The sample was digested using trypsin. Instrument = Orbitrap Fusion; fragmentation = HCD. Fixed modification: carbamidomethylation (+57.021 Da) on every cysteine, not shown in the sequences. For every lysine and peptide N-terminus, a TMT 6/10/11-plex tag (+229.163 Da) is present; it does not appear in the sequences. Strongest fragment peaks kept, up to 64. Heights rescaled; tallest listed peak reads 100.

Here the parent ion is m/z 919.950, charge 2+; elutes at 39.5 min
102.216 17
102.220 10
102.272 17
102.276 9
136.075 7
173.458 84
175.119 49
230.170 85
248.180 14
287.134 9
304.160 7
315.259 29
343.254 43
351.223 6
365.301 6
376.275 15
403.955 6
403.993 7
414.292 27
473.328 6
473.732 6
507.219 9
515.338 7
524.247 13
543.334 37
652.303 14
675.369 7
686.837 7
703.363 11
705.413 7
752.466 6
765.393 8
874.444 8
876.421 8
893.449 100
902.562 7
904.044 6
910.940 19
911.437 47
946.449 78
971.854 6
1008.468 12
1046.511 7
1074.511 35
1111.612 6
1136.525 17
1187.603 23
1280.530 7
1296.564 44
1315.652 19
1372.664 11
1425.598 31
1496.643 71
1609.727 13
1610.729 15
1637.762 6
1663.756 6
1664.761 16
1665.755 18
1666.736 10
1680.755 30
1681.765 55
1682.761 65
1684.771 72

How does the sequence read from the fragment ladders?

At charge 2+, a precursor m/z of 919.950 gives a neutral mass of 1837.885 Da.

The y-ion series, read from the C-terminus, with a start of 19.018 (water plus a proton):
y1 175.119: +156.101 = R
y2 304.160: +129.041 = E
y4 524.247: +220.087 = a gap that may be G + Y (this step gives no order)
y5 652.303: +128.056 = Q
y6 765.393: +113.090 = L/I
y7 893.449: +128.056 = Q
y8 1008.468: +115.019 = D
y9 1136.525: +128.057 = Q
y10 1296.564: +160.039 = C(+57.02)
y11 1425.598: +129.034 = E
y12 1496.643: +71.045 = A
Gap from the last y ion to MH+: 342.25 = L/I with the terminal +229.16

Series: b; read from: N-terminus; start: a proton (1.007):
b1 343.254: +342.247 = L/I with the terminal +229.16
b2 414.292: +71.038 = A
b3 543.334: +129.042 = E
b4 703.363: +160.029 = C(+57.02)
b6 946.449: +243.086 = a gap that may be D + Q, or E + N, or G + W (this step gives no order)
b7 1074.511: +128.062 = Q
b8 1187.603: +113.092 = L/I
b9 1315.652: +128.049 = Q
b10 1372.664: +57.012 = G
b12 1664.761: +292.097 = a gap that may be E + Y (this step gives no order)
Step from the final b ion to the whole peptide (MH+ - H2O): 156.12 = R

From b 1372.664, y 304.160 and the neutral mass: 163.08 = Y

The matched peptide is LAECQDQLQGYER, calculated mass 1837.883 Da. The ladders do not distinguish L from I.

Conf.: high
Fragment annotation: {"y7": 893.449, "whole tag": 230.170, "b6": 946.449, "y12": 1496.643, "y1": 175.119, "parent-17^2+": 911.437, "y10": 1296.564, "b1": 343.254, "b3": 543.334, "b7": 1074.511, "y11": 1425.598, "a1": 315.259, "b2": 414.292, "b8": 1187.603, "parent-18^2+": 910.940, "b9": 1315.652, "b12 isotope": 1665.755, "y9": 1136.525, "b12": 1664.761, "y5": 652.303, "y4": 524.247, "y8": 1008.468, "b10": 1372.664, "b4": 703.363, "y2-17": 287.134, "y4-17": 507.219, "y6": 765.393, "y7-17": 876.421, "imm Y": 136.075, "y2": 304.160, "a7": 1046.511, "a3": 515.338, "a4": 675.369}